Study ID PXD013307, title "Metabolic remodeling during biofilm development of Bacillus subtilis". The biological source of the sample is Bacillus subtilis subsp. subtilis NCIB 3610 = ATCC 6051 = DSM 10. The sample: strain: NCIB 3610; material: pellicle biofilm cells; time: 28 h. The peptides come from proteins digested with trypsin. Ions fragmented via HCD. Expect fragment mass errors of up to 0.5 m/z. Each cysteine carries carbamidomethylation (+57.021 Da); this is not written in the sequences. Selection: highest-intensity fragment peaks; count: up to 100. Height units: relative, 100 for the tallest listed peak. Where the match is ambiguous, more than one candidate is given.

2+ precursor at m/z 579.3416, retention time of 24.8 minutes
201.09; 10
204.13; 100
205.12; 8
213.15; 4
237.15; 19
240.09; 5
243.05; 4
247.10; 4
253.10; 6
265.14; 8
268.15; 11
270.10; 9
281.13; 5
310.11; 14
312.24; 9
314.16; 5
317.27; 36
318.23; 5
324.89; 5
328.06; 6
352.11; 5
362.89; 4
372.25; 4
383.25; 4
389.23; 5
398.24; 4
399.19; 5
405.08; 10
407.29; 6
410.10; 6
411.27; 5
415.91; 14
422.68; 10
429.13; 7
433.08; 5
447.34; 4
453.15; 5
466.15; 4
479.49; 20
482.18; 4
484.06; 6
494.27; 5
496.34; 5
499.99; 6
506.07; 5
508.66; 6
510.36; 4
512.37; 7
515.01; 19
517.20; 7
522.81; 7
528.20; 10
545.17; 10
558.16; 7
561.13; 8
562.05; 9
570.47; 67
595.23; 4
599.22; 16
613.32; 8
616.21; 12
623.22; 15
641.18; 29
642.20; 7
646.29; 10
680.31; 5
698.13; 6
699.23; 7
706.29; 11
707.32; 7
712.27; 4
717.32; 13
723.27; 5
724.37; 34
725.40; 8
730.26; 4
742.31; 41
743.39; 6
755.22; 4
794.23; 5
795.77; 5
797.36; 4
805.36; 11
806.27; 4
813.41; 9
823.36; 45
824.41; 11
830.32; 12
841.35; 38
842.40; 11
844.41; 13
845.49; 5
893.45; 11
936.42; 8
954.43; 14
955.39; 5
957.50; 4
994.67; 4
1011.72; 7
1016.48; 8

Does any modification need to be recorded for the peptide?
Affirmative: butyrylation on K4.

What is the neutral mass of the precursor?
Computed: 1156.669 Da. Method: (m/z − 1.00728) × 2.

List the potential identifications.
EAIK[Butyryl]ETVIGK
Confidence: 0.90

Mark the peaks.
  204.13 y2+
  570.47 prec-H2O++
  823.36 b7-H2O+
  742.31 b6+
  841.35 b7+
  317.27 y3+
  724.37 b6-H2O+
  641.18 b5+
  479.49 y8++
  515.01 y9++
  623.22 b5-H2O+
  954.43 b8+
  844.41 y7+
  842.40 b7+ iso1
  824.41 b7-H2O+ iso1
  201.09 b2+
  422.68 y7++
  646.29 y6+
  813.41 a7+
  725.40 b6-H2O+ iso1
  936.42 b8-H2O+
  642.20 b5+ iso1
  517.20 y5+
  743.39 b6+ iso1
  399.19 y4-NH3+
  494.27 b4-H2O+
  955.39 b8+ iso1
  845.49 y7+ iso1
  314.16 b3+
  957.50 y8+

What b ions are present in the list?
b2, b3, b5, b6, b7 and b8.

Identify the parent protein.
Probable fructose-bisphosphate aldolase (fbaA, P13243), residues 266 to 275.

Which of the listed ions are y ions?
y2, y3, y5, y6, y7, y8 and y9.

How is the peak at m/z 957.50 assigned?
m/z: 957.50 | Ion: y8+ | Description: the last 8 residues (IKETVIGK), charge 1+